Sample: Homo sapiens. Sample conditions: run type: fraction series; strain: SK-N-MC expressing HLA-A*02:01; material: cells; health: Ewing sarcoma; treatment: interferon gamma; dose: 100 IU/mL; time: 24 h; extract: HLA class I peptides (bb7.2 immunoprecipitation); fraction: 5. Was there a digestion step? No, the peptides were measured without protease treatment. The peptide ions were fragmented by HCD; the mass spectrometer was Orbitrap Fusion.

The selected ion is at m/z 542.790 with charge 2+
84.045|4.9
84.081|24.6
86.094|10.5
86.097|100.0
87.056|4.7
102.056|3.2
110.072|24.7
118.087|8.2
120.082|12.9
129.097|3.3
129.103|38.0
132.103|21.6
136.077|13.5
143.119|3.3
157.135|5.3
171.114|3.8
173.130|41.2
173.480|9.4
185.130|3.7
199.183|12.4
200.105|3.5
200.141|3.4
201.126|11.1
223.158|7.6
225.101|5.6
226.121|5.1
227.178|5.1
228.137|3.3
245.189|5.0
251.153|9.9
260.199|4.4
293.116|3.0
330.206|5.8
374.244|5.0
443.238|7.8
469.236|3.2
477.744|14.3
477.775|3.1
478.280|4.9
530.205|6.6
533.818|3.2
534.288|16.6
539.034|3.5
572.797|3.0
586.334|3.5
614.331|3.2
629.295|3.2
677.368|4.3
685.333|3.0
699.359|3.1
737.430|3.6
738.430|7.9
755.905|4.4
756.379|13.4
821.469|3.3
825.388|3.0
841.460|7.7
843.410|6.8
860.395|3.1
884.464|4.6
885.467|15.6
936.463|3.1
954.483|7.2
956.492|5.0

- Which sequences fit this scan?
  * SIM[Oxidation]SYLNKL (0.98)

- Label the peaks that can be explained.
  Imm-L/I 86.097; a2 173.130; Imm-K-NH3 84.081; y1 132.103; Imm-Y 136.077; b2 201.126; y3 374.244; Imm-N 87.056; y7 884.464; y2 260.199; y6 737.430; b8-NH3 936.463; b7 825.388

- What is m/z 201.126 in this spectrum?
  The ion b2 gives the peak at m/z 201.126; it corresponds to the first 2 residues (SI), charge 1+.

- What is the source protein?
  Coiled-coil domain-containing protein 14 (CCDC14, Q49A88), residues 689 to 697.